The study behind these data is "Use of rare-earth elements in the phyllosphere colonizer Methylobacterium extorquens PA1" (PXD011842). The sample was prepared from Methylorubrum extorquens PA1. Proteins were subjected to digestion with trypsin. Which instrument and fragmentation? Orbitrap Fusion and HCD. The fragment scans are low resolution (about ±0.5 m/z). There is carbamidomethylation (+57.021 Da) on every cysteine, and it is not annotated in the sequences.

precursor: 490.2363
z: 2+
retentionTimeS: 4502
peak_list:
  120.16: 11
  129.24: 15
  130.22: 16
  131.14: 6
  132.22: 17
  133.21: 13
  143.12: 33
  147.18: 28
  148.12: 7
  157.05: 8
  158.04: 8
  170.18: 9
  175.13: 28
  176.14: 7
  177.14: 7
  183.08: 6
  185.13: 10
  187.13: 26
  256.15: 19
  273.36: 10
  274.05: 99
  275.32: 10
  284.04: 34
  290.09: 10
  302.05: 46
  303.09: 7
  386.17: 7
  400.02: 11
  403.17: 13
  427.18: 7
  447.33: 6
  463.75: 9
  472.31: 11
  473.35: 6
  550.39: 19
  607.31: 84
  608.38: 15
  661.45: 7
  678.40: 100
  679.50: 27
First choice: DWAGFLDR, very high, 99%
Precursor error: +2.2 ppm
Backbone bonds with an ion: 6 of 7
Precursor neutral mass: 978.458 Da
Annotation: 175.13 is y1, 290.09 is y2, 403.17 is y3, 550.39 is y4, 607.31 is y5, 678.40 is y6, 302.05 is b2, 157.05 is y1-H2O, 386.17 is y3-NH3, 661.45 is y6-NH3, 284.04 is b2-H2O, 274.05 is a2, 120.16 is Imm-F, 608.38 is y5 isotope, 679.50 is y6 isotope